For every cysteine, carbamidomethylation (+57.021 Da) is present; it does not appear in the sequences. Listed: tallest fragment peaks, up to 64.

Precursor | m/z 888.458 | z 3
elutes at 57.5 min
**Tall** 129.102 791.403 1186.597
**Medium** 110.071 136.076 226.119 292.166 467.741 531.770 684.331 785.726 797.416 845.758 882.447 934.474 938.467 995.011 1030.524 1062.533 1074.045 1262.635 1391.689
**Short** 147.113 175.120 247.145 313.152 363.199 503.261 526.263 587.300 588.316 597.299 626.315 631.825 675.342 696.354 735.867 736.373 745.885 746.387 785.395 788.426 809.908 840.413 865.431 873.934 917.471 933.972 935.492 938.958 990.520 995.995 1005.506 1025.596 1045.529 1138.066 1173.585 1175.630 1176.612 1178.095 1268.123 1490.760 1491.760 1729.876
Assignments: 791.403: y22^3+, 1186.597: y22^2+, 1062.533: y10, 684.331: y6, 934.474: y8, 1074.045: y20^2+, 797.416: y7, 845.758: y23^3+, 531.770: y10^2+, 226.119: internal PQ, 1391.689: y13, 292.166: b2, 467.741: y8^2+, 882.447: precursor-18^3+, 938.467: y17^2+, 1030.524: y19^2+, 1262.635: y12, 995.011: y18^2+, 136.076: immonium Y, 110.071: immonium H, 873.934: y16^2+, 1005.506: y9, 587.300: b10^2+, 631.825: y12^2+, 990.520: b18^2+, 696.354: y13^2+, 1045.529: b9, 788.426: b7, 933.972: b17^2+, 1175.630: y11, 588.316: y11^2+, 1173.585: b10, 1138.066: y21^2+, 597.299: y5, 1268.123: y23^2+, 746.387: y14^2+ isotope, 809.908: y15^2+, 917.471: b8, 1729.876: b16, 675.342: b6, 865.431: b16^2+, 1491.760: y14 isotope, 1178.095: y22-17^2+, 1490.760: y14, 175.120: y1, 745.885: y14^2+, 626.315: internal PQSALE, 736.373: b13-18^2+ isotope, 735.867: b13-18^2+, 313.152: internal PQS, 503.261: y9^2+, 363.199: y3, 526.263: y4
Match: KYPQSALEQQVESIGAHLSAYTSR
Confidence: 90%
Other possibilities: none found
Chemical formula: C116H183N33O39
Theoretical neutral mass: 2662.3351 Da
Intensity explained: 85%
Cleavages seen: 22 of 23
Order not shown by the fragments: T22-S23

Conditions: Origin (species): Scophthalmus maximus. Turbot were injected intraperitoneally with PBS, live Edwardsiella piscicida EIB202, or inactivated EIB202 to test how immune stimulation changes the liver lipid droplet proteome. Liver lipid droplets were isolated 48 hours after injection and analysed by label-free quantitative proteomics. The sample: material: liver lipid droplets; time: 48 hours post-injection; treatment: PBS injection (control). Proteolytic enzyme: trypsin. The fragmentation method was HCD, and the measurements were made on Q Exactive HF.